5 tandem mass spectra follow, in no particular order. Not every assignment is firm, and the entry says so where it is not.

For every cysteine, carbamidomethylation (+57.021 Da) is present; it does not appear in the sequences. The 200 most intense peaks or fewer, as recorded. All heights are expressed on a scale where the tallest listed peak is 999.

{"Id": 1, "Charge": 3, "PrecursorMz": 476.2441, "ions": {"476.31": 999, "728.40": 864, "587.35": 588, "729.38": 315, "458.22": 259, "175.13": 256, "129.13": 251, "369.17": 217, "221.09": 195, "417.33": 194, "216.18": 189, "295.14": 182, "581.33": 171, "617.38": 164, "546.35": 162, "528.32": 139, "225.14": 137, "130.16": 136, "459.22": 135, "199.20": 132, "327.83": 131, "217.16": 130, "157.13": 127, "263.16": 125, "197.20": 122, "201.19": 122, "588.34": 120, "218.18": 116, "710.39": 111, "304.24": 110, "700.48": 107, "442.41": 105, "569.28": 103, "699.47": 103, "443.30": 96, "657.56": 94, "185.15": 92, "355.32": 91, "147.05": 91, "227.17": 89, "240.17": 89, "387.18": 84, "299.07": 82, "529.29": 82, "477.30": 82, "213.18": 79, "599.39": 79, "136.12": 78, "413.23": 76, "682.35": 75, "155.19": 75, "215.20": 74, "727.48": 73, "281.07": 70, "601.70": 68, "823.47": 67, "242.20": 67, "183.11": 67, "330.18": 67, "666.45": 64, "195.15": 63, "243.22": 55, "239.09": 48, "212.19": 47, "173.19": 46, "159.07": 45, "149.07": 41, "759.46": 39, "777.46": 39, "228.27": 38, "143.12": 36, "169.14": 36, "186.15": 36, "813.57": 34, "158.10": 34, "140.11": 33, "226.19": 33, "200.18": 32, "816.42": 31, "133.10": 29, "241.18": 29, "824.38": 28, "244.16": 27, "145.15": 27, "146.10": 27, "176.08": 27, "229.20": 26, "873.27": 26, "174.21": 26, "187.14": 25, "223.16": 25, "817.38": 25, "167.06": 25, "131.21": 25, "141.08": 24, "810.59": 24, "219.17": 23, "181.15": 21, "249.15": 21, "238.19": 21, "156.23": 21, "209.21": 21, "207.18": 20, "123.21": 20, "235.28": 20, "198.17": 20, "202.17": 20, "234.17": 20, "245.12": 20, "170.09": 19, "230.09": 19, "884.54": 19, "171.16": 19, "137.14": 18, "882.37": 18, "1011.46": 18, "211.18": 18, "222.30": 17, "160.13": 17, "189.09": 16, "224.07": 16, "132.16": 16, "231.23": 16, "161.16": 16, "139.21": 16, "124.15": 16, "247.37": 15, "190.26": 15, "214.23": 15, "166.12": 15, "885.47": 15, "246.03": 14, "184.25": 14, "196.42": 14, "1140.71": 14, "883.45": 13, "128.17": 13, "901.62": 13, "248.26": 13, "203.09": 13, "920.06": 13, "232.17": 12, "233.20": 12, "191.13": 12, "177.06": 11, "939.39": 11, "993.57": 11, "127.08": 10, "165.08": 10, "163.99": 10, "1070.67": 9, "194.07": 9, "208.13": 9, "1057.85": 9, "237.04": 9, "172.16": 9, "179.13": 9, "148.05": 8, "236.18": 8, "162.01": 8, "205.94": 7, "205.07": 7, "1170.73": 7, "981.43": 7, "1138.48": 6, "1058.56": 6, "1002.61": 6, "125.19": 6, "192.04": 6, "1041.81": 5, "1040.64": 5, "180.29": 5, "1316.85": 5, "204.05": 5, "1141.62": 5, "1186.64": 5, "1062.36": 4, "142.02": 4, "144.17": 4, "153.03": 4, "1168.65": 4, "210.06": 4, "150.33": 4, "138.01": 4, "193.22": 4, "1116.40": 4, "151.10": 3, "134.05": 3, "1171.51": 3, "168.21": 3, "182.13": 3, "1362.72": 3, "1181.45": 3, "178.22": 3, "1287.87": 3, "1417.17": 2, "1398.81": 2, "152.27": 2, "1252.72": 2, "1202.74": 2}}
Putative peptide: no peptide assigned

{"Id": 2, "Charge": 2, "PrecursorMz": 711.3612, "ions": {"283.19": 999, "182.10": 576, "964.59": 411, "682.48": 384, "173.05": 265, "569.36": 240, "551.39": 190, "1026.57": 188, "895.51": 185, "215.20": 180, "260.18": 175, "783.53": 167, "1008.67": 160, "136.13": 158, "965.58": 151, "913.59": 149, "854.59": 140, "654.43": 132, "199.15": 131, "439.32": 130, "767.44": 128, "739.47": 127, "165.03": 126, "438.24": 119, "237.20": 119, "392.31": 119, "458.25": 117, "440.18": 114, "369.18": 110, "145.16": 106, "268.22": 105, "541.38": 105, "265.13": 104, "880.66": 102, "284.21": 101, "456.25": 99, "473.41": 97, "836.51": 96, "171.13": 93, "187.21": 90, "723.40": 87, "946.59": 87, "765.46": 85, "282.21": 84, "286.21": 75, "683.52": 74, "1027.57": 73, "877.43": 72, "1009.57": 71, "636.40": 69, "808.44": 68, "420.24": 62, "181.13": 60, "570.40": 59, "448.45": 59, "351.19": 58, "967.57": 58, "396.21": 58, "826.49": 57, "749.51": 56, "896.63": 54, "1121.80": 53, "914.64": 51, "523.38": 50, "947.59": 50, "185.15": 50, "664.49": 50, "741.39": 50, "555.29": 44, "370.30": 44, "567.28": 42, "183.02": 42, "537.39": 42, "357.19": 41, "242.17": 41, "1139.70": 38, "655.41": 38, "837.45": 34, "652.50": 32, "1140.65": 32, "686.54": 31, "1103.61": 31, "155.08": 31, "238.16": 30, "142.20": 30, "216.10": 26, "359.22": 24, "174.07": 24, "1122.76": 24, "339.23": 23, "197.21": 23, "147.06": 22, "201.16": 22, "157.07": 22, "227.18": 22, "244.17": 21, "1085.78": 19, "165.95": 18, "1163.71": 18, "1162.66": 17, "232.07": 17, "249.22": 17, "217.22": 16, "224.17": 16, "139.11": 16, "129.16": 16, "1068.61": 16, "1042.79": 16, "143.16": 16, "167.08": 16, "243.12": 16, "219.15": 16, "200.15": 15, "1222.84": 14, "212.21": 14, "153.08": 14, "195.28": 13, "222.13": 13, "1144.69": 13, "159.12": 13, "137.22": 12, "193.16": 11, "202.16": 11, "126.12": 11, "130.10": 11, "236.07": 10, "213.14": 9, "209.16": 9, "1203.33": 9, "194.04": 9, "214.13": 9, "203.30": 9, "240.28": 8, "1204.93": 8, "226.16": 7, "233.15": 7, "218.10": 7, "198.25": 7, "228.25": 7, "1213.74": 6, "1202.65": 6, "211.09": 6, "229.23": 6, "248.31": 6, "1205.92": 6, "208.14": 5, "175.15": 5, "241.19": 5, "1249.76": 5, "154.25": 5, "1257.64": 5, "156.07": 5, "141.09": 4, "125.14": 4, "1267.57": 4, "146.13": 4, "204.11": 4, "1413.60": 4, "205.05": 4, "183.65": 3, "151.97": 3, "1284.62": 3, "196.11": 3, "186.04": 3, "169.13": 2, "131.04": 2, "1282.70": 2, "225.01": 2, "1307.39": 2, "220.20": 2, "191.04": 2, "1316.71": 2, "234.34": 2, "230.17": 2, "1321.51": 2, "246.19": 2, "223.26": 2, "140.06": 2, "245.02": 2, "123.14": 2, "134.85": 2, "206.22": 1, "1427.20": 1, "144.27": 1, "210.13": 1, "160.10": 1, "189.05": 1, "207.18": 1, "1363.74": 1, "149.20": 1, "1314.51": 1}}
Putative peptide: TASPTPPSSSIITY (confidence 0.99)
PTMs: none | Precursor mass error: -0.5 ppm | Intensity explained: 43% | From protein: Serine/threonine-protein kinase tousled-like 1 (TLK1, Q9UKI8)
Fragment ions:
* 182.10 = y1
* 283.19 = y2
* 396.21 = y3
* 964.59 = y9
* 173.05 = b2
* 260.18 = b3
* 357.19 = b4
* 458.25 = b5
* 555.29 = b6
* 652.50 = b7
* 739.47 = b8
* 826.49 = b9
* 913.59 = b10
* 1026.57 = b11
* 1139.70 = b12
* 265.13 = y2-H2O
* 946.59 = y9-H2O
* 155.08 = b2-H2O
* 242.17 = b3-H2O
* 339.23 = b4-H2O
* 537.39 = b6-H2O
* 808.44 = b9-H2O
* 895.51 = b10-H2O
* 145.16 = a2
* 136.13 = Imm-Y
* 896.63 = b10-H2O 13C
* 914.64 = b10 13C
* 947.59 = y9-H2O 13C
* 965.58 = y9 13C
* 1027.57 = b11 13C
* 1140.65 = b12 13C

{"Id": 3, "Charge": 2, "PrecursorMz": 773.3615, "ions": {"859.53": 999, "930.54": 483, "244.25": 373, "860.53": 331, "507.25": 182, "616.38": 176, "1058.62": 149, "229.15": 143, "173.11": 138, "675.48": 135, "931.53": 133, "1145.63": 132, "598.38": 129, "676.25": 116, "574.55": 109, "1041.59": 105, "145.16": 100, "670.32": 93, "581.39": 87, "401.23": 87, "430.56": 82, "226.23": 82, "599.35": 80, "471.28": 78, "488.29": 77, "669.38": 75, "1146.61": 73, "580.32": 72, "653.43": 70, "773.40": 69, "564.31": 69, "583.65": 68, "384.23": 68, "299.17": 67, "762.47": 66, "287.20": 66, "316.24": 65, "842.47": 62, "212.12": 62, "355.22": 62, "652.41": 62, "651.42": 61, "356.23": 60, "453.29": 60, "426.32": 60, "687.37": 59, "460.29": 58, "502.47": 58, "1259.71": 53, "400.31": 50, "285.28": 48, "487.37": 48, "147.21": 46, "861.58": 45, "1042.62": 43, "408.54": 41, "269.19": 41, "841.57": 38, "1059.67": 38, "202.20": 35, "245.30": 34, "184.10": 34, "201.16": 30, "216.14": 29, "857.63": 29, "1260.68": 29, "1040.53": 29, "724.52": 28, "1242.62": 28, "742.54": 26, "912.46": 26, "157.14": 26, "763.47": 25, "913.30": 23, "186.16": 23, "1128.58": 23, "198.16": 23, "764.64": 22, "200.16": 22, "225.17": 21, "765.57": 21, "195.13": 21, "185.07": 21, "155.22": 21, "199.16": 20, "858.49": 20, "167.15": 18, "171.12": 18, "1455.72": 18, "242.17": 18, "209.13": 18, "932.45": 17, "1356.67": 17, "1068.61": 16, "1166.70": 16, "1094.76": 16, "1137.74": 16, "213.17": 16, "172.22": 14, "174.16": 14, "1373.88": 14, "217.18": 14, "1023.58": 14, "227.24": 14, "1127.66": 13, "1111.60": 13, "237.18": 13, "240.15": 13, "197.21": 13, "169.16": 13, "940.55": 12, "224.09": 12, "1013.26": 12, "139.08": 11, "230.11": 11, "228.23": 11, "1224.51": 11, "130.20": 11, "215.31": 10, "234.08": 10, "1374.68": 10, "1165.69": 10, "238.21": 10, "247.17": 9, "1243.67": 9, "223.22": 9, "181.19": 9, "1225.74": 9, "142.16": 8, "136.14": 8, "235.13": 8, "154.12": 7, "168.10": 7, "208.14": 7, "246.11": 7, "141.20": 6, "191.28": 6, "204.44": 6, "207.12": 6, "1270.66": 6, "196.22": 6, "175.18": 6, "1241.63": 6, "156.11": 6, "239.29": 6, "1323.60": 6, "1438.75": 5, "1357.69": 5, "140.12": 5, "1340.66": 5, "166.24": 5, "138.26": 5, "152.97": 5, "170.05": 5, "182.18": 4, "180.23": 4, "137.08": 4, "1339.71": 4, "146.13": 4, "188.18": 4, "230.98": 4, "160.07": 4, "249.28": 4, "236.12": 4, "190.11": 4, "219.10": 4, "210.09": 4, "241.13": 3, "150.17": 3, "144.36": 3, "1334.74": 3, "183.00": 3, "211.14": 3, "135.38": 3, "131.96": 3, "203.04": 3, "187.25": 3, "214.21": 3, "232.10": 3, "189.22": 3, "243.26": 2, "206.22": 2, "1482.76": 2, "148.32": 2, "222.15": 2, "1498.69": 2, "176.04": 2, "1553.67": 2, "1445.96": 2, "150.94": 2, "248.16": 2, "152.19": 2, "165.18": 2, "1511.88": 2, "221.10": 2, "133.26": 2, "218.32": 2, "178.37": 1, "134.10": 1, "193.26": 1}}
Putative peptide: TANNSQAPSTNSEPK (confidence 0.99)
PTMs: none | Precursor mass error: +1.1 ppm | Intensity explained: 61% | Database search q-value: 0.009 | From protein: Serine/threonine-protein kinase tousled-like 1 (TLK1, Q9UKI8)
Fragment ions:
* 147.21 = y1
* 244.25 = y2
* 574.55 = y5
* 675.48 = y6
* 762.47 = y7
* 859.53 = y8
* 430.56 = y8^2
* 930.54 = y9
* 1058.62 = y10
* 1145.63 = y11
* 1259.71 = y12
* 173.11 = b2
* 287.20 = b3
* 401.23 = b4
* 488.29 = b5
* 616.38 = b6
* 687.37 = b7
* 226.23 = y2-H2O
* 355.22 = y3-H2O
* 841.57 = y8-H2O
* 842.47 = y8-NH3
* 912.46 = y9-H2O
* 1040.53 = y10-H2O
* 1041.59 = y10-NH3
* 1128.58 = y11-NH3
* 1242.62 = y12-NH3
* 155.22 = b2-H2O
* 269.19 = b3-H2O
* 384.23 = b4-NH3
* 471.28 = b5-NH3
* 598.38 = b6-H2O
* 669.38 = b7-H2O
* 670.32 = b7-NH3
* 145.16 = a2
* 763.47 = y7 13C
* 860.53 = y8 13C
* 931.53 = y9 13C
* 1042.62 = y10-NH3 13C
* 1059.67 = y10 13C
* 1146.61 = y11 13C
* 1243.67 = y12-NH3 13C
* 1260.68 = y12 13C

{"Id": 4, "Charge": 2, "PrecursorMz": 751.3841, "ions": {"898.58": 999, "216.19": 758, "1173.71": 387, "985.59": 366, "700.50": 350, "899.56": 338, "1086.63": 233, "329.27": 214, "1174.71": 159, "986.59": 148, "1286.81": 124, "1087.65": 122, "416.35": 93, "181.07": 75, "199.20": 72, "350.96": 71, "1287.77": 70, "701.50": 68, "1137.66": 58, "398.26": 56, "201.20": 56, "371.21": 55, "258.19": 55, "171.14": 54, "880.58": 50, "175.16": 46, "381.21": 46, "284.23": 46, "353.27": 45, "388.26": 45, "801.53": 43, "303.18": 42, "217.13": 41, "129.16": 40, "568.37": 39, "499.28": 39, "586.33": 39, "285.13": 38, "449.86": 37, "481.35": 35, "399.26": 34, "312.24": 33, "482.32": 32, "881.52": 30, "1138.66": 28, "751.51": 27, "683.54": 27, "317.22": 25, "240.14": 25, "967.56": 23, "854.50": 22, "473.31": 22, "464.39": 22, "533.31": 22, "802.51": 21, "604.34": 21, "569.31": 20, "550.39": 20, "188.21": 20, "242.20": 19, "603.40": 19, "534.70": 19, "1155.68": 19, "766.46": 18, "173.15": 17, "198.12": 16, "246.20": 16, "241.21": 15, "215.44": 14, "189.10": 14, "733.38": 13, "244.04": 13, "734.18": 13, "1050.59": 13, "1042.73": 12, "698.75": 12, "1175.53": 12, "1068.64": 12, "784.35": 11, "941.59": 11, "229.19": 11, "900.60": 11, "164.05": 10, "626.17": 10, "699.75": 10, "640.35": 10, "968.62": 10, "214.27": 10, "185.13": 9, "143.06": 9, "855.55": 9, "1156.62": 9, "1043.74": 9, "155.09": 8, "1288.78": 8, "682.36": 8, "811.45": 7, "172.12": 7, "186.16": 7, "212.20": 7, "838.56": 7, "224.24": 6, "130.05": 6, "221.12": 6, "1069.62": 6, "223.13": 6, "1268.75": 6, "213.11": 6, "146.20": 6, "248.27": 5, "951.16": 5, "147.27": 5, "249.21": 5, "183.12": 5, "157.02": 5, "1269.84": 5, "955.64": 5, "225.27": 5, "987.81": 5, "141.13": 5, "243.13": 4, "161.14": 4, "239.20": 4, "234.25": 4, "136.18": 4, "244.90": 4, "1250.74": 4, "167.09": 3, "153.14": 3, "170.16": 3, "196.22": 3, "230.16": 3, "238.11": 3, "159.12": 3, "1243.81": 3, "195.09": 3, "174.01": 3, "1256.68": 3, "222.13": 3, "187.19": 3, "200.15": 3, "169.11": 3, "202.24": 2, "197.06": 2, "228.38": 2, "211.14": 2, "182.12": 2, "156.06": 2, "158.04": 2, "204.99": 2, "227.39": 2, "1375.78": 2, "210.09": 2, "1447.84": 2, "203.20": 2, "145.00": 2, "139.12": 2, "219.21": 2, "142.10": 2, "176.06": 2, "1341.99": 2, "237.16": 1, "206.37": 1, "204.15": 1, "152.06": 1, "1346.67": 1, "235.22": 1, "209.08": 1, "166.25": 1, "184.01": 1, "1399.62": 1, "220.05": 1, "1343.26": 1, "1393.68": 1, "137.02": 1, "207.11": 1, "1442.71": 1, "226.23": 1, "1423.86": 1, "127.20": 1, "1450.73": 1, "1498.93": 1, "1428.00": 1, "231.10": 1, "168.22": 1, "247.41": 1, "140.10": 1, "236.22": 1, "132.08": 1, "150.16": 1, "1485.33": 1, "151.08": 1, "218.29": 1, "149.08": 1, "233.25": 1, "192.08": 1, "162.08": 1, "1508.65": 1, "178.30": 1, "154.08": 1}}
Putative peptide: SQLSTSPTPGSAAAAR (confidence 0.99)
PTMs: none | Precursor mass error: +0.3 ppm | Intensity explained: 68% | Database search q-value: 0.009 | From protein: Serine/threonine-protein kinase tousled-like 1 (TLK1, Q9UKI8)
Fragment ions:
* 175.16 = y1
* 317.22 = y3
* 700.50 = y8
* 350.96 = y8^2
* 801.53 = y9
* 898.58 = y10
* 449.86 = y10^2
* 985.59 = y11
* 1086.63 = y12
* 1173.71 = y13
* 1286.81 = y14
* 216.19 = b2
* 329.27 = b3
* 416.35 = b4
* 604.34 = b6
* 701.50 = b7
* 802.51 = b8
* 371.21 = y4-NH3
* 880.58 = y10-H2O
* 967.56 = y11-H2O
* 199.20 = b2-NH3
* 312.24 = b3-NH3
* 398.26 = b4-H2O
* 499.28 = b5-H2O
* 968.62 = y11-H2O 13C
* 986.59 = y11 13C
* 1087.65 = y12 13C
* 1174.71 = y13 13C
* 1287.77 = y14 13C

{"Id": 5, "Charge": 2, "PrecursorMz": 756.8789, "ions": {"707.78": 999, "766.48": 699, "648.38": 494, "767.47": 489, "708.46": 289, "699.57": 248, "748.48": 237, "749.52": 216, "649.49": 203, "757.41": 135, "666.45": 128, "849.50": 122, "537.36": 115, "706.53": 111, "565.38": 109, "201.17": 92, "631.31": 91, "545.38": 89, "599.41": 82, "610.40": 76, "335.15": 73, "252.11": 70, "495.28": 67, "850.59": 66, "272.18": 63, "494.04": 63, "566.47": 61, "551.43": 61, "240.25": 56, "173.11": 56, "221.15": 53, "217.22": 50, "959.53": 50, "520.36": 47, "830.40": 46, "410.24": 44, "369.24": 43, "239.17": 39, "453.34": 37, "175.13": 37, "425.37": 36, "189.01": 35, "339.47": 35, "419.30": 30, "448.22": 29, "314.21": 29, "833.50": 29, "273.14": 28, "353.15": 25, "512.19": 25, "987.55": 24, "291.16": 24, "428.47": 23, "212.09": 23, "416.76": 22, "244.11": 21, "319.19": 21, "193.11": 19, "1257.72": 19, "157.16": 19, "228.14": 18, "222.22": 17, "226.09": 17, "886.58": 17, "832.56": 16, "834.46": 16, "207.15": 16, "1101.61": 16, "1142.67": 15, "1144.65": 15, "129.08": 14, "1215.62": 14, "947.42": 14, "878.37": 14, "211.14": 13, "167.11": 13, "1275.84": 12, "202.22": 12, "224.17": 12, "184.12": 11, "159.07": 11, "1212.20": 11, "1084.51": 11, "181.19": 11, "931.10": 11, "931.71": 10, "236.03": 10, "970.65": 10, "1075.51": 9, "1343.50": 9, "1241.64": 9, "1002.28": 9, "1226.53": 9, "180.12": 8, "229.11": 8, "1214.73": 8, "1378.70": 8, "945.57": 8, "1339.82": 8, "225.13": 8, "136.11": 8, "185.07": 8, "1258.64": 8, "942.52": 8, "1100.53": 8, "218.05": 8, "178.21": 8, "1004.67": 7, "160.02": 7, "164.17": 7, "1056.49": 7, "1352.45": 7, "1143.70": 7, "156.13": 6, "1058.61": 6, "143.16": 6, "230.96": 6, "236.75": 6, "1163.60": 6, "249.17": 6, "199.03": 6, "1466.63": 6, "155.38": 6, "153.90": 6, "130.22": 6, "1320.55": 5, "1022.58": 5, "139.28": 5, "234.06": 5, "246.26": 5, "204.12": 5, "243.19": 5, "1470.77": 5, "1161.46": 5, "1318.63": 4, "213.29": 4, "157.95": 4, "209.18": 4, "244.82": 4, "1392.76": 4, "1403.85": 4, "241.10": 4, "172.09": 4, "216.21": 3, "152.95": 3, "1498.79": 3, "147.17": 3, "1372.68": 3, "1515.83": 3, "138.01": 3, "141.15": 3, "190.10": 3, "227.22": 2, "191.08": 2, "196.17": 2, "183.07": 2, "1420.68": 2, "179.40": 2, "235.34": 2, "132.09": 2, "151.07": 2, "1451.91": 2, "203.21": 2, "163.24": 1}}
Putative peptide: SLLNHT[+79.9663]PPSGRPR at M+1 (confidence 0.90)
PTMs: phosphorylation on T6 | Intensity explained: 43% | From protein: Serine/threonine-protein kinase tousled-like 1 (TLK1, Q9UKI8)
Fragment ions:
* 175.13 = y1
* 272.18 = y2
* 335.15 = y6^2
* 766.48 = y7
* 201.17 = b2
* 314.21 = b3
* 565.38 = b5
* 849.50 = y8-H3PO4
* 425.37 = y8-H3PO4^2
* 648.38 = b6-H3PO4
* 173.11 = a2
* 537.36 = a5
* 707.78 = precursor-H3PO4^2
* 649.49 = b6-H3PO4 13C
* 850.59 = y8-H3PO4 13C

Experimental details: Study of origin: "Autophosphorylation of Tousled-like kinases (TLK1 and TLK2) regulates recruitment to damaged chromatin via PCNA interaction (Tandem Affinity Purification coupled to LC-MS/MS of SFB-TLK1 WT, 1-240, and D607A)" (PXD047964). The analysed material came from Homo sapiens. Digestion: trypsin. The mass spectrometer used for acquisition was Orbitrap Fusion Lumos. Fragment masses are of low resolution, good to about 0.5 m/z.